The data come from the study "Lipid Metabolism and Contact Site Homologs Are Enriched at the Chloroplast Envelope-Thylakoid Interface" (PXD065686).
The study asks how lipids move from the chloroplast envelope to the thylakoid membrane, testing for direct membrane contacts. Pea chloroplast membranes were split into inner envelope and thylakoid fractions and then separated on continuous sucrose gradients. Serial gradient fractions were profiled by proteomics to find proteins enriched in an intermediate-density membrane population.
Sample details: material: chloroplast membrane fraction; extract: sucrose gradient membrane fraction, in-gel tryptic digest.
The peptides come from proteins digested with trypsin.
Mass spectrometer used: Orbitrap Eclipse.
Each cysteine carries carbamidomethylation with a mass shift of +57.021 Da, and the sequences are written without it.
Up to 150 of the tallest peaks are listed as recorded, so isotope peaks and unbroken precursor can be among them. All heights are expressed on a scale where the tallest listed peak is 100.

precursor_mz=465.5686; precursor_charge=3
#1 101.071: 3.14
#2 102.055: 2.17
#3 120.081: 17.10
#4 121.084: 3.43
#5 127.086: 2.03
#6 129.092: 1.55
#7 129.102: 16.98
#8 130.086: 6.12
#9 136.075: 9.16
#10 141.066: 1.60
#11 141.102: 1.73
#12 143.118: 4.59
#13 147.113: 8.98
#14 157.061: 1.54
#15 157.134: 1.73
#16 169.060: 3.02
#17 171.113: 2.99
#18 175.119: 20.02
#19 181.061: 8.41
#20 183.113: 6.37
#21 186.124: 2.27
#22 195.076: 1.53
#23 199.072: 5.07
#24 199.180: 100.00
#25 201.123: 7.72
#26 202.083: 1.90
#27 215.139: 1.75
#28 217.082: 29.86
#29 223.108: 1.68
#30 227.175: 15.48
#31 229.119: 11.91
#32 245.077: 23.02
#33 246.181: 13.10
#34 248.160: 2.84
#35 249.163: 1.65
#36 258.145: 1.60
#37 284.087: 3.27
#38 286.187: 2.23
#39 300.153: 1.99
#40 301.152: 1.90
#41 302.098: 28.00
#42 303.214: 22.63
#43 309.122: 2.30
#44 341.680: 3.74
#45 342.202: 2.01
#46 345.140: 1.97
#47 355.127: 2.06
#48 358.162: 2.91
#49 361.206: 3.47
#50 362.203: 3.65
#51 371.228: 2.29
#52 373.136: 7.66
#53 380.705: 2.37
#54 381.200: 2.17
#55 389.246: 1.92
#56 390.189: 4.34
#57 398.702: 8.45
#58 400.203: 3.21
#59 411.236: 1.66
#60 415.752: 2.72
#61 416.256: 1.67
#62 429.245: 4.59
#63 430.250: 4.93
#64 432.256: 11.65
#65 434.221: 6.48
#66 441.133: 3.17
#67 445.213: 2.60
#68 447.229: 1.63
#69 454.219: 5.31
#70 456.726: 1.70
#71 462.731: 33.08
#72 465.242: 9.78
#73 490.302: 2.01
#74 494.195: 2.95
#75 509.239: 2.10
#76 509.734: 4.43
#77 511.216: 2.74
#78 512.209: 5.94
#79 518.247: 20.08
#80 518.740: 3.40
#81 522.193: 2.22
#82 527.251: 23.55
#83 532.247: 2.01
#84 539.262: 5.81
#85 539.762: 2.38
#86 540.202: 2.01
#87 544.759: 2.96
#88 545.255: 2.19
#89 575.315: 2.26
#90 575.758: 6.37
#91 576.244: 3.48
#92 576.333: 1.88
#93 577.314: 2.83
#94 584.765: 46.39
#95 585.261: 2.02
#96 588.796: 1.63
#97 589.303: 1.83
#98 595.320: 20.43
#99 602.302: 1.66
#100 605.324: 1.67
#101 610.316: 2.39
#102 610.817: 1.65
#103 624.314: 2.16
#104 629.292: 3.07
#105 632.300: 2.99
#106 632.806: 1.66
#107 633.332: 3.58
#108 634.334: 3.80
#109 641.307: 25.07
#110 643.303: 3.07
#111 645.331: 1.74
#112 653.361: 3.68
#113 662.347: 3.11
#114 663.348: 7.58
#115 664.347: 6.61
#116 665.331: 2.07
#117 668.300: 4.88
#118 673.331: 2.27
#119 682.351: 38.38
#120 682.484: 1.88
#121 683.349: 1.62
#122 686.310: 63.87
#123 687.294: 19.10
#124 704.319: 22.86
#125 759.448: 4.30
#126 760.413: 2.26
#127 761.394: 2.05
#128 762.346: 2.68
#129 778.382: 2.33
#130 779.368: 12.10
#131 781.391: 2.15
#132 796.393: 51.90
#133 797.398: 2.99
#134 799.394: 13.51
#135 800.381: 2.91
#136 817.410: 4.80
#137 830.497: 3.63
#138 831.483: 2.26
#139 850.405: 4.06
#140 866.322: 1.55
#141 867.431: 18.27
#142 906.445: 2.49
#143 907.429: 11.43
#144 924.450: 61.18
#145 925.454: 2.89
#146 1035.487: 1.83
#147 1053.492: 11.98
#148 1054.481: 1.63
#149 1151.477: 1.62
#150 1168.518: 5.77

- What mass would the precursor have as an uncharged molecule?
  1393.684 Da, calculated as (m/z − 1.00728) × 3.

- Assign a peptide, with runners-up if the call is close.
  1. ILDEGANSYEKR (confidence 99%)

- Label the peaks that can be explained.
  Imm-E 102.055; Imm-Y 136.075; y1 175.119; a2 199.180; internal LD-28 201.123; internal NS 202.083; internal DE-28 217.082; b2 227.175; internal LD 229.119; internal DE 245.077; internal EK 258.145; internal DEG-18 284.087; y2-17 286.187; internal DEG 302.098; y2 303.214; y5^2 341.680; b3 342.202; internal LDE 358.162; internal DEGA 373.136; y6-17^2 390.189; y6^2 398.702; y3 432.256; y7^2 434.221; y8-17^2 454.219; y8^2 462.731; y9-18^2 518.247; y9-17^2 518.740; y9^2 527.251; y10-18^2 575.758; y4-18 577.314; y10^2 584.765; y4 595.320; y11-18^2 632.300; y11-18^2 isotope 632.806; y11^2 641.307; y5-17 665.331; y5 682.351; y5 isotope 683.349; y6-18 778.382; y6-17 779.368; y6 796.393; y6 isotope 797.398; b8 800.381; y7-17 850.405; y7 867.431; y8-18 906.445; y8-17 907.429; y8 924.450; y8 isotope 925.454; y9-18 1035.487; y9 1053.492; y10 1168.518
Probably mixed in: KSGVGFGPSNVNTK (3+), giving y1 147.113; y2 248.160; y3 362.203; b5 429.245; y5 575.315; b7 633.332; y6 662.347